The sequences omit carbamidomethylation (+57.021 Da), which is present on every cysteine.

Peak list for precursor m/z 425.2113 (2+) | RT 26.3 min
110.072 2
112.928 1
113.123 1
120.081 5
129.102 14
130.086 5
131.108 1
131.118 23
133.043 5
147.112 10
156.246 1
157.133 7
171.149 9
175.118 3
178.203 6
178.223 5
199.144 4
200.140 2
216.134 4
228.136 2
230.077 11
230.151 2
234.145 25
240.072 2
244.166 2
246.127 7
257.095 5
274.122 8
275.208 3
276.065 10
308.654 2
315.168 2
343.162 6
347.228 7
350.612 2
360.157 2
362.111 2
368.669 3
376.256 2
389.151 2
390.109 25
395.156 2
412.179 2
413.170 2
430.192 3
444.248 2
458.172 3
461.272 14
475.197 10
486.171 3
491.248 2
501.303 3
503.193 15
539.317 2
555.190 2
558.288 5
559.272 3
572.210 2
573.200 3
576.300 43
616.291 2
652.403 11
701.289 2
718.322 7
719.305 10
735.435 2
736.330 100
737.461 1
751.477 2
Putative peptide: LCDNLSK
Reliability: near certain, 99%
Modified residues: only the fixed ones; Elemental formula: C34H60N10O13S; Calculated mass: 848.4062 Da; Share of listed intensity explained: 73%; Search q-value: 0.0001; Taxon: Macaca mulatta
Peak labels:
147.112: y1 +K
234.145: y2 +S
347.228: y3 +L
461.272: y4 +N
576.300: y5 +D
736.330: y6 +C
368.669: y6²⁺
274.122: b2 +LC
389.151: b3 +D
503.193: b4 +N
129.102: y1-H2O
130.086: y1-NH3
216.134: y2-H2O
444.248: y4-NH3
558.288: y5-H2O
559.272: y5-NH3
718.322: y6-H2O
719.305: y6-NH3
360.157: y6-NH3²⁺
486.171: b4-NH3
246.127: a2
475.197: a4
200.140: int(NL-CO)
228.136: int(NL)
230.077: int(DN)
276.065: int(CD)
315.168: int(NLS)
343.162: int(DNL)
390.109: int(CDN)
430.192: int(DNLS)
133.043: immonium C(cam)

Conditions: Sample organism: Macaca mulatta. Sample conditions: material: depleted plasma; health: cortical injury of primary motor cortex; time: 14 days after injury (before second infusion). Digested with trypsin. The spectra come from Orbitrap Fusion Lumos, and fragmentation was by HCD.